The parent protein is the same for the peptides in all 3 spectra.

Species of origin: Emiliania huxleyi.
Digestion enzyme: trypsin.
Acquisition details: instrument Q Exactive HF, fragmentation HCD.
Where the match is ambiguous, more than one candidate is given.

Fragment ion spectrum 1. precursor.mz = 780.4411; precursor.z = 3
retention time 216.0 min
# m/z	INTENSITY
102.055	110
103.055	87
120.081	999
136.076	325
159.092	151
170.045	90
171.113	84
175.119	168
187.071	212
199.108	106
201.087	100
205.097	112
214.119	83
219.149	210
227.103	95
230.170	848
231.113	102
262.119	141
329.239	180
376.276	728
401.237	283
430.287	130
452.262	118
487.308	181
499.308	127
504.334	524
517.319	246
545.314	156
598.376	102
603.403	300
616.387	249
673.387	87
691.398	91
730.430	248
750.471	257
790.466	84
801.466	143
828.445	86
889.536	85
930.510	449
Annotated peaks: 376.276 (y1 +K[+229.1629]) | 504.334 (y2 +Q) | 603.403 (y3 +V) | 750.471 (y4 +F) | 329.239 (b1 +[+229.1629]-V) | 430.287 (b2 +T) | 517.319 (b3 +S) | 616.387 (b4 +V) | 730.430 (b5 +N) | 801.466 (b6 +A) | 930.510 (b7 +E) | 487.308 (y2-NH3) | 889.536 (y6-NH3) | 499.308 (b3-H2O) | 598.376 (b4-H2O) | 171.113 (LG internal) | 187.071 (GE internal) | 201.087 (AE internal) | 205.097 (FG internal) | 214.119 (VN internal) | 262.119 (FGG internal) | 102.055 (imm E) | 120.081 (imm F) | 230.170 (tag ion)
Likeliest peptide: [+229.1629]-VTSVNAELGEFGGVFVQK[+229.1629]
Certainty: 0.99

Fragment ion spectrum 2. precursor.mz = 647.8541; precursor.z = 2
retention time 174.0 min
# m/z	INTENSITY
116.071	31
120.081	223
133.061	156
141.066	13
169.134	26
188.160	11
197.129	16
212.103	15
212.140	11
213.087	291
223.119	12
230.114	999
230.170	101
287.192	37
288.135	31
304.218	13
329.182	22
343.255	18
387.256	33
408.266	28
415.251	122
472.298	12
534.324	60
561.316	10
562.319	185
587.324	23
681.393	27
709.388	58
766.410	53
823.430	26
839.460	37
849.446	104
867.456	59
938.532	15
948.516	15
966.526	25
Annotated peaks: 133.061 (y1 +N) | 230.114 (y2 +P) | 329.182 (y3 +V) | 287.192 (b1 +[+229.1629]-G) | 415.251 (b2 +Q) | 562.319 (b3 +F) | 709.388 (b4 +F) | 766.410 (b5 +G) | 867.456 (b6 +T) | 966.526 (b7 +V) | 212.103 (y2-H2O) | 213.087 (y2-NH3) | 849.446 (b6-H2O) | 948.516 (b7-H2O) | 387.256 (a2) | 534.324 (a3) | 681.393 (a4) | 839.460 (a6) | 938.532 (a7) | 169.134 (VP-CO internal) | 197.129 (VP internal) | 120.081 (imm F) | 230.170 (tag ion)
Likeliest peptide: [+229.1629]-GQFFGTVVPN
Certainty: 0.99

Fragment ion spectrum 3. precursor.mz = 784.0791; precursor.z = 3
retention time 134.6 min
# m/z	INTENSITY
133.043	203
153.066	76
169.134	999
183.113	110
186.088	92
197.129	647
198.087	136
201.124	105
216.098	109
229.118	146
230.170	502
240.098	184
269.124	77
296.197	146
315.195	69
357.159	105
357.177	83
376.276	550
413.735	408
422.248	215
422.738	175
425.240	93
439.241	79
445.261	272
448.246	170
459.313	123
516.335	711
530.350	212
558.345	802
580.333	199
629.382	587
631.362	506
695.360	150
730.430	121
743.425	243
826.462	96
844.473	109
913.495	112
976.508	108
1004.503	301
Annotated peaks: 376.276 (y1 +K[+229.1629]) | 580.333 (y3 +GM[+15.9949]) | 695.360 (y4 +D) | 445.261 (b3 +[+229.1629]-GTG) | 558.345 (b4 +L) | 629.382 (b5 +A) | 743.425 (b6 +N) | 844.473 (b7 +T) | 1004.503 (b8 +C[+57.0215]) | 459.313 (y2-CH4SO) | 516.335 (y3-CH4SO) | 631.362 (y4-CH4SO) | 730.430 (y5-CH4SO) | 826.462 (b7-H2O) | 530.350 (a4) | 976.508 (a8) | 296.197 (PVV internal) | 357.159 (C[+57.0215]PV internal) | 357.177 (VEQ internal) | 425.240 (PVVE internal) | 133.043 (imm C(cam)) | 230.170 (tag ion)
Likeliest peptide: [+229.1629]-GTGLANTC[+57.0215]PVVEQVDGM[+15.9949]K[+229.1629]
Certainty: 0.99

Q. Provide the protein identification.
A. Oxygen-evolving enhancer protein 1 of photosystem II (PSBO_2, R1D369).

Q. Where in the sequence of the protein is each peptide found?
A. GTGLANTCPVVEQVDGMK (77-94), VTSVNAELGEFGGVFVQK (269-286), GQFFGTVVPN (305-314).

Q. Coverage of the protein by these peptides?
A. They account for 46 of the protein's 314 residues (15%).